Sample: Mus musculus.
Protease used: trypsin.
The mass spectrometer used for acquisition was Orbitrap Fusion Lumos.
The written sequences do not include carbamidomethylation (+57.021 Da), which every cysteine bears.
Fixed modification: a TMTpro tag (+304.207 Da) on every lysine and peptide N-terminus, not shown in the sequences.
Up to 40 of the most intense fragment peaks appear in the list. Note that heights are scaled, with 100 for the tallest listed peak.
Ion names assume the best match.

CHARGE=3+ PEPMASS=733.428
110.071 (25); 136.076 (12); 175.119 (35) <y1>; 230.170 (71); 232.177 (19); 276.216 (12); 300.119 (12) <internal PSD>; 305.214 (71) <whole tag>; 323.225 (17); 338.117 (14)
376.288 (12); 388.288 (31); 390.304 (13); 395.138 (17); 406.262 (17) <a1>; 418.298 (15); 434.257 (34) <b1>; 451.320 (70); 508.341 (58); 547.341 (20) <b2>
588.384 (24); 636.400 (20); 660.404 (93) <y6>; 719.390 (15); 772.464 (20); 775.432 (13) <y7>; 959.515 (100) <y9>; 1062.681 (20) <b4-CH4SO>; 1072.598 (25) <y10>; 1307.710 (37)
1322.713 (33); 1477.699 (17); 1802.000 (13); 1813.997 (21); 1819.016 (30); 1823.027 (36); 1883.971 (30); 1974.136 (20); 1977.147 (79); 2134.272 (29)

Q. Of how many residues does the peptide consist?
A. Residue count: 14.

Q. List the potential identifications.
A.
1. ELM(ox)KLPSDVVTSVR | confident

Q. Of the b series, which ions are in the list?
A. b1 and b2.

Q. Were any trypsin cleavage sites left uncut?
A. Yes, 1: after K4.

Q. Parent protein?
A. Ornithine aminotransferase, mitochondrial (Oat, P29758), residues 359 to 372.